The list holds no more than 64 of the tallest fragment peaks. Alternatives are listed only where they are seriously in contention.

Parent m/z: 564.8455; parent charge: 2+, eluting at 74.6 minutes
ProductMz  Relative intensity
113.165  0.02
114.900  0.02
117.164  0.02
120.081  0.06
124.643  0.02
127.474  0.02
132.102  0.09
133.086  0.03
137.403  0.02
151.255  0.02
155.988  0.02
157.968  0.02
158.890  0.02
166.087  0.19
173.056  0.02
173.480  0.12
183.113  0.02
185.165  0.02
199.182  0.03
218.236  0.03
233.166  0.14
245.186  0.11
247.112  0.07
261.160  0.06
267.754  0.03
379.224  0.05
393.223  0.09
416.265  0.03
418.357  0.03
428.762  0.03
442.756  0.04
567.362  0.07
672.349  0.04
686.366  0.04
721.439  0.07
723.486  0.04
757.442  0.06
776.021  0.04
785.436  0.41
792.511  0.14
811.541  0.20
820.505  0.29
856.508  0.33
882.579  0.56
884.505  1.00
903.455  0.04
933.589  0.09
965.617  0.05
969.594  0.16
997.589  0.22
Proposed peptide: VM(ox)APRTVLLL
Chance of being right: 0.65
Lower-ranked matches: VM(ox)APRTLVLL (0.35)
Assignments (top candidate):
y1 132.102
y2 245.186
y7 811.541
y8 882.579
b2 247.112
b6 672.349
b8 884.505
b8++ 442.756
b9 997.589
y9-CH4SO 965.617
b2-CH4SO 183.113
b8-CH4SO 820.505
b9-CH4SO 933.589
a8 856.508
a9 969.594
int(PRTVL) 567.362

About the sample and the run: Sample: Homo sapiens. There was no protease digestion in this experiment. Measurements were performed with Orbitrap Fusion as the instrument.